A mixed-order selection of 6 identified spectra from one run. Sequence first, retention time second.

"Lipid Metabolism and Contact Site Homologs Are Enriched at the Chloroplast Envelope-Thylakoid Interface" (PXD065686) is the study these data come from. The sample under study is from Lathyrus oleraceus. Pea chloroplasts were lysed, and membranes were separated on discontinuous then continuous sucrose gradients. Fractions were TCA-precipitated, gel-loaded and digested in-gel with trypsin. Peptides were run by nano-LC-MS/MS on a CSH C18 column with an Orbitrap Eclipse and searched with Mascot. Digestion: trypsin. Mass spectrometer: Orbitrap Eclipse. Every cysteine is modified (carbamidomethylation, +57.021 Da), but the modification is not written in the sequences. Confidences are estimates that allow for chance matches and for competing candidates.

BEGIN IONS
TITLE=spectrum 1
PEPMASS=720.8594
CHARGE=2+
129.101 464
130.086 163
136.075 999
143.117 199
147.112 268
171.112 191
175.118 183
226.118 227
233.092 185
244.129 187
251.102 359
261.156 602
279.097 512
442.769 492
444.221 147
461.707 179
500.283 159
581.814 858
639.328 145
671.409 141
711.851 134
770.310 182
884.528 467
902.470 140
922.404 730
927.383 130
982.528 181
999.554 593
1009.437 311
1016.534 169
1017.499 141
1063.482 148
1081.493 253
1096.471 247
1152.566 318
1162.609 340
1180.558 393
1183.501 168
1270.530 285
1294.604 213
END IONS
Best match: YDYN(deam)GRPLTVNK [99%]
Peaks accounted for:
| m/z | ion |
|---|---|
| 129.101 | y1-H2O |
| 130.086 | y1-NH3 |
| 136.075 | imm(Y) |
| 147.112 | y1 |
| 244.129 | y2-NH3 |
| 251.102 | a2 |
| 261.156 | y2 |
| 279.097 | b2 |
| 442.769 | y8²⁺ |
| 500.283 | y9²⁺ |
| 581.814 | y10²⁺ |
| 639.328 | y11²⁺ |
| 671.409 | y6 |
| 711.851 | parent-H2O²⁺ |
| 770.310 | b6 |
| 884.528 | y8 |
| 982.528 | y9-NH3 |
| 999.554 | y9 |
| 1063.482 | b9-H2O |
| 1081.493 | b9 |
| 1152.566 | a10 |
| 1180.558 | b10 |
| 1294.604 | b11 |
Eluted at 32.9 min

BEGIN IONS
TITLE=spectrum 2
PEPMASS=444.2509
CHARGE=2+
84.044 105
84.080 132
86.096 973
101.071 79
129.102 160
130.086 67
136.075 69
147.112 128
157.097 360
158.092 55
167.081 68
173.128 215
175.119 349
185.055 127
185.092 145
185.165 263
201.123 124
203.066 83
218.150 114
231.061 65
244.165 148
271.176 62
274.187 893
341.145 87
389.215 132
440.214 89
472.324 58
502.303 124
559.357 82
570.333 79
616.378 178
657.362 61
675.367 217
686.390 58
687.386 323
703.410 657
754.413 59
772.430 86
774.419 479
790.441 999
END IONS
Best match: LSGQIN(deam)VR [99%]
Peaks accounted for:
| m/z | ion |
|---|---|
| 84.044 | imm(Q-NH3) |
| 86.096 | imm(L/I) |
| 101.071 | imm(Q) |
| 158.092 | y1-NH3 |
| 173.128 | a2 |
| 175.119 | y1 |
| 201.123 | b2 |
| 274.187 | y2 |
| 389.215 | y3 |
| 502.303 | y4 |
| 687.386 | y6 |
| 774.419 | y7 |
Eluted at 23.7 min

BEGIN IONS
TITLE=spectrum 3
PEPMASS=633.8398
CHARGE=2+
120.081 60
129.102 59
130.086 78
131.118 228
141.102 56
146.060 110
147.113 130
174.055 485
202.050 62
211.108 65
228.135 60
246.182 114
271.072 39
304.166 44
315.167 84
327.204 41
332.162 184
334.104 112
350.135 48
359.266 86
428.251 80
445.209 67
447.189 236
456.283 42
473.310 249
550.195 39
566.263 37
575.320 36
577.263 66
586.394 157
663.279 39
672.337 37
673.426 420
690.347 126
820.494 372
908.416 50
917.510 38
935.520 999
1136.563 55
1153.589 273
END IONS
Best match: LW(diox)DFSINLVK [90%]
Peaks accounted for:
| m/z | ion |
|---|---|
| 120.081 | imm(F) |
| 129.102 | y1-H2O |
| 130.086 | y1-NH3 |
| 147.113 | y1 |
| 228.135 | int IN |
| 246.182 | y2 |
| 304.166 | a2 |
| 315.167 | int SIN |
| 327.204 | int NLV |
| 332.162 | b2 |
| 334.104 | int W(diox)D |
| 350.135 | int DFS |
| 359.266 | y3 |
| 428.251 | int SINL |
| 447.189 | b3 |
| 456.283 | y4-NH3 |
| 473.310 | y4 |
| 586.394 | y5 |
| 663.279 | b5-H2O |
| 673.426 | y6 |
| 820.494 | y7 |
| 908.416 | b7 |
| 917.510 | y8-H2O |
| 935.520 | y8 |
| 1136.563 | y9-NH3 |
| 1153.589 | y9 |
Eluted at 91.5 min

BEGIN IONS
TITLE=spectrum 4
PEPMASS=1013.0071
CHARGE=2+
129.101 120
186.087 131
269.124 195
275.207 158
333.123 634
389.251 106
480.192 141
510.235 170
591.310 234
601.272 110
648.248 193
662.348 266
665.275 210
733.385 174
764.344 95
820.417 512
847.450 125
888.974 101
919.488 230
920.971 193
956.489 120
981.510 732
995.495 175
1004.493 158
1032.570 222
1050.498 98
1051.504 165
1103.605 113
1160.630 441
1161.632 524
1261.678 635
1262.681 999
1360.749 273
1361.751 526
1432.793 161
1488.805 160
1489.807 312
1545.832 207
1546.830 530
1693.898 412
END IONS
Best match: NAM(ox)FGGAVTGALVSAASN(deam)NKK [85%]; else NAM(ox)FGGAVTGALVSAASNN(deam)KK [15%]
The doubt is over which residue is modified.
Peaks accounted for for the leading candidate:
| m/z | ion |
|---|---|
| 129.101 | y1-H2O |
| 186.087 | b2 |
| 269.124 | b3-CH4SO |
| 275.207 | y2 |
| 333.123 | b3 |
| 389.251 | y3 |
| 480.192 | b4 |
| 591.310 | y5 |
| 601.272 | b7-CH4SO |
| 648.248 | b7-NH3 |
| 662.348 | y6 |
| 665.275 | b7 |
| 733.385 | y7 |
| 764.344 | b8 |
| 820.417 | y8 |
| 919.488 | y9 |
| 1004.493 | parent-NH3²⁺ |
| 1032.570 | y10 |
| 1103.605 | y11 |
| 1160.630 | y12 |
| 1161.632 | y12 iso1 |
| 1261.678 | y13 |
| 1360.749 | y14 |
| 1488.805 | y16 |
| 1545.832 | y17 |
Eluted at 65.5 min

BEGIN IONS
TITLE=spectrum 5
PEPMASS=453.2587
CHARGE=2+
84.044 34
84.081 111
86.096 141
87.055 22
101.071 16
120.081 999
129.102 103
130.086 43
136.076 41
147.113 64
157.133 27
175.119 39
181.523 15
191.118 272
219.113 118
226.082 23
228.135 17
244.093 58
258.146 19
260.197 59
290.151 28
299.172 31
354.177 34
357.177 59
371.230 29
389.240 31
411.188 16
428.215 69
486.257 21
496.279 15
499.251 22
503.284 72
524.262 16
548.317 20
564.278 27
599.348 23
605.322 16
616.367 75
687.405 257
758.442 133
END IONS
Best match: FAALNQ(deam)LK [90%]; else FAALN(deam)QLK [5%]
The doubt is over which residue is modified.
Peaks accounted for for the leading candidate:
| m/z | ion |
|---|---|
| 84.081 | imm(K-NH3) |
| 86.096 | imm(L/I) |
| 87.055 | imm(N) |
| 120.081 | imm(F) |
| 129.102 | y1-H2O |
| 130.086 | y1-NH3 |
| 147.113 | y1 |
| 191.118 | a2 |
| 219.113 | b2 |
| 228.135 | int LN |
| 244.093 | int NQ(deam) |
| 260.197 | y2 |
| 290.151 | b3 |
| 299.172 | int ALN |
| 357.177 | int LNQ(deam) |
| 371.230 | y3-H2O |
| 389.240 | y3 |
| 428.215 | int ALNQ(deam) |
| 486.257 | y4-NH3 |
| 503.284 | y4 |
| 616.367 | y5 |
| 687.405 | y6 |
| 758.442 | y7 |
Eluted at 50.5 min

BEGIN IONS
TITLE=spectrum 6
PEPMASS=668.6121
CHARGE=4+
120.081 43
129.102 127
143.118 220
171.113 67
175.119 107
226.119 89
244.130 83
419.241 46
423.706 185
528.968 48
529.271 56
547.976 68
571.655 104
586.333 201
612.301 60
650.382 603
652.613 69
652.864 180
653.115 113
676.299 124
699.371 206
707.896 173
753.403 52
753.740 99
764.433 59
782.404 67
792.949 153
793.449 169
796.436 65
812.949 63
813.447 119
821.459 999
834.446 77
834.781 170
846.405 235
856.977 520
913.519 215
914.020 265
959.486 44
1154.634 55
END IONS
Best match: AVDKN(deam)GLM(ox)LAGGLDKPIQRPYIER [95%]
Peaks accounted for:
| m/z | ion |
|---|---|
| 143.118 | a2 |
| 171.113 | b2 |
| 175.119 | y1 |
| 244.130 | int DK |
| 423.706 | b8²⁺ |
| 528.968 | y13³⁺ |
| 547.976 | y14³⁺ |
| 571.655 | y15³⁺ |
| 586.333 | y9²⁺ |
| 650.382 | y10²⁺ |
| 652.613 | parent-CH4SO⁴⁺ |
| 652.864 | parent-CH4SO⁴⁺ iso1 |
| 653.115 | parent-CH4SO⁴⁺ iso2 |
| 699.371 | b7 |
| 707.896 | y11²⁺ |
| 753.403 | y20³⁺ |
| 753.740 | y20³⁺ iso1 |
| 764.433 | y12²⁺ |
| 782.404 | b8-CH4SO |
| 792.949 | y13²⁺ |
| 793.449 | y13²⁺ iso1 |
| 812.949 | y14-NH3²⁺ |
| 813.447 | y14-NH3²⁺ iso1 |
| 821.459 | y14²⁺ |
| 834.446 | y22³⁺ |
| 834.781 | y22³⁺ iso1 |
| 846.405 | b8 |
| 856.977 | y15²⁺ |
| 913.519 | y16²⁺ |
| 914.020 | y16²⁺ iso1 |
| 959.486 | b9 |
| 1154.634 | y9-NH3 |
Eluted at 65.0 min